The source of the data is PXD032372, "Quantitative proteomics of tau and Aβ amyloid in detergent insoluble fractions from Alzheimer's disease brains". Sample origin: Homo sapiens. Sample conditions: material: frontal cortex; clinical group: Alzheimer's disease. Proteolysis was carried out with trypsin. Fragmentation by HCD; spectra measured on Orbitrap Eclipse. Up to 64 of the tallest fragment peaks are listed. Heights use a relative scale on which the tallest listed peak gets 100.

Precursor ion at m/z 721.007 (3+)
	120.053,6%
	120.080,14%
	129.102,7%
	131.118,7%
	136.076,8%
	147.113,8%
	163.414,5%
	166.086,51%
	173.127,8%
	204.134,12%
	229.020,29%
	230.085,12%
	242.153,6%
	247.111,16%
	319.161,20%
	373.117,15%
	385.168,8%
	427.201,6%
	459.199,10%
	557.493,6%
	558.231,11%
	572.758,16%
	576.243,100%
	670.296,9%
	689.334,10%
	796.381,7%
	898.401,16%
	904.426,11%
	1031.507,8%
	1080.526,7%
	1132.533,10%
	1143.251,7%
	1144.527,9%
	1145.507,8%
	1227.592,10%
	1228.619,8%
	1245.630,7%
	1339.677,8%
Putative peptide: VM(ox)AEANHFIDLSQIPC(cam)N(deam)GK
ID confidence: firm
Runners-up: n/a
Mods: oxidation on M2, carbamidomethylation on C16 and deamidation on N17 | Elemental formula: C92H145N25O31S2 | Calculated monoisotopic mass: 2159.9980 Da | Matched intensity: 56% | Cleavages seen: 11 of 18 | From protein: UDP-N-acetylglucosamine--peptide N-acetylglucosaminyltransferase 110 kDa subunit (OGT, O15294) | Protein's organism: Homo sapiens | Neutral mass: 2159.999 Da
Labelled peaks: immonium F 120.080, y1-18 129.102, y1 147.113, y2 204.134, b2 247.111, y3 319.161, internal-PC(cam)N(deam) 373.117, b7^2 385.168, b10^2 572.758, y5 576.243, y6 689.334, b8-18 898.401, y8 904.426, y10 1132.533, b10 1144.527, y11-18 1227.592, y11 1245.630